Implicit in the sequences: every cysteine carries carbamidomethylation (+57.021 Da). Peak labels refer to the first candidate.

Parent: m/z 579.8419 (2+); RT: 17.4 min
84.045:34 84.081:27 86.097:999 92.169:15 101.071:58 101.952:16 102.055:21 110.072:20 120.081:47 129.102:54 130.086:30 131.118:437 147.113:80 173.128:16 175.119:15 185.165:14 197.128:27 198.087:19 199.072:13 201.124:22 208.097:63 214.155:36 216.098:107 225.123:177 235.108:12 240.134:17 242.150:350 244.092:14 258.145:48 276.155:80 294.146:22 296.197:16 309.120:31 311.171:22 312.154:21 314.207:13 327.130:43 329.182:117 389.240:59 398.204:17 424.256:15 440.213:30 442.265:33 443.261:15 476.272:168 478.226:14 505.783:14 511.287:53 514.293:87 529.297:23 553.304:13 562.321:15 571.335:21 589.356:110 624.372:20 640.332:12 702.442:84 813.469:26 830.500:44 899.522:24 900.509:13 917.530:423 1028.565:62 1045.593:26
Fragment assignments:
y1 +K: 147.11
y2 +E: 276.16
y3 +I: 389.24
y4 +S: 476.27
y5 +L: 589.36
y6 +L: 702.44
y7 +Q: 830.50
y8 +S: 917.53
y9 +Q: 1045.59
b2 +LQ: 242.15
b3 +S: 329.18
y1-H2O: 129.10
y1-NH3: 130.09
y2-H2O: 258.15
y7-NH3: 813.47
y8-H2O: 899.52
y8-NH3: 900.51
y9-NH3: 1028.57
y9-H2O(2+): 514.29
b2-NH3: 225.12
b3-H2O: 311.17
b3-NH3: 312.15
b4-NH3: 440.21
b5-NH3: 553.30
a2: 214.16
internal LS-CO: 173.13
internal QS-H2O: 198.09
internal LS: 201.12
internal QS: 216.10
internal LLS-H2O: 296.20
internal LLS: 314.21
internal SQLL: 442.27
imm. E-H2O: 84.05
imm. K-NH3: 84.08
imm. L/I: 86.10
imm. Q: 101.07
imm. E: 102.06
Leading candidate: LQSQLLSIEK
Conf.: 50%
Other candidates: LQSQLLSLEK 50%

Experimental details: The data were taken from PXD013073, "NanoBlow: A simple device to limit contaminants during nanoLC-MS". Species of origin: Mus musculus. Conditions of this sample: material: brain tryptic digest; dose: 500 ng peptide injected. The enzyme used for digestion was trypsin. How were the spectra acquired? On Q Exactive, using HCD.